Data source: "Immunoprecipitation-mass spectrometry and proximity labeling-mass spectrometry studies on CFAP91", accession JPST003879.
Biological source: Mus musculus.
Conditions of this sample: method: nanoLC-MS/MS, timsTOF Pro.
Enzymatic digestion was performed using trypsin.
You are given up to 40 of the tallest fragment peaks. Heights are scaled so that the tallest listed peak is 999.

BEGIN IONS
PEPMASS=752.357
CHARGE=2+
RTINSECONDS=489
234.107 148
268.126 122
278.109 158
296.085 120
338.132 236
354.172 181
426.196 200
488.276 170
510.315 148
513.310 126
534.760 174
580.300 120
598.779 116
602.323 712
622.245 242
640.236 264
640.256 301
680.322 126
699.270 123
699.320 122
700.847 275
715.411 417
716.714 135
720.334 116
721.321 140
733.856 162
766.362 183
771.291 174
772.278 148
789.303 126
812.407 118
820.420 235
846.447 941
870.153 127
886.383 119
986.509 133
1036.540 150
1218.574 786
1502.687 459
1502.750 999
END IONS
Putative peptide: [Carbamidomethyl]-EVDEQMLNVQNK (confidence 0.25); or E[Carbamidomethyl]VDEQMLNVQNK (confidence 0.10)
Annotated peaks, assuming the first: {"b2-H2O": 268.126, "y4": 488.276, "y5": 602.323, "b5-H2O": 640.256, "y6": 715.411, "b6-H2O": 771.291, "b6-NH3": 772.278, "b6": 789.303, "y7": 846.447, "y10": 1218.574}